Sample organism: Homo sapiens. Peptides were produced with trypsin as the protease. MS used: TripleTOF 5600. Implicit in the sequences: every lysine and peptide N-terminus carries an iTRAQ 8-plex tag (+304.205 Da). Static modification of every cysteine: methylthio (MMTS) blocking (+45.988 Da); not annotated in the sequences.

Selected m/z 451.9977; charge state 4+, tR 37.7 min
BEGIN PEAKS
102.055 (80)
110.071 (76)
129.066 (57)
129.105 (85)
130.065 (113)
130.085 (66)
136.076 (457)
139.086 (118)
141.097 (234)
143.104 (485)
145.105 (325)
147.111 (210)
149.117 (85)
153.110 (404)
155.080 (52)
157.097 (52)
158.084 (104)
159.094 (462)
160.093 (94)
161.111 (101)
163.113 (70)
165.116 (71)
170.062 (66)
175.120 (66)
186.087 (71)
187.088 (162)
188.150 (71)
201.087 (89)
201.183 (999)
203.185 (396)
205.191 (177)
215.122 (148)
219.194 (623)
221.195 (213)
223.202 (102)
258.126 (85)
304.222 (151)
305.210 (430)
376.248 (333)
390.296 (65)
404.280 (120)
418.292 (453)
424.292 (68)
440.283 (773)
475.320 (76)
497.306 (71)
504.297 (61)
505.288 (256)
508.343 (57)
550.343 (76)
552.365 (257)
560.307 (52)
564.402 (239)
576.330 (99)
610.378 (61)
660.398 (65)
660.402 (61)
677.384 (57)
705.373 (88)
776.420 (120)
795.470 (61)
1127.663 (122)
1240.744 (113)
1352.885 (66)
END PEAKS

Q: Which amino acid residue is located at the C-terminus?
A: Lysine, written K.

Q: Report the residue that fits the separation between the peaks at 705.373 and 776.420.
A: The spacing of 71.047 matches alanine (A), whose residue mass is 71.037.

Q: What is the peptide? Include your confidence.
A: AEAEAWYQTK - 0.99

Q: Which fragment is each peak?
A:
* 552.37 = y2
* 376.25 = b1
* 505.29 = b2
* 576.33 = b3
* 705.37 = b4
* 776.42 = b5
* 102.06 = Imm-E
* 136.08 = Imm-Y
* 159.09 = Imm-W
* 305.21 = intact tag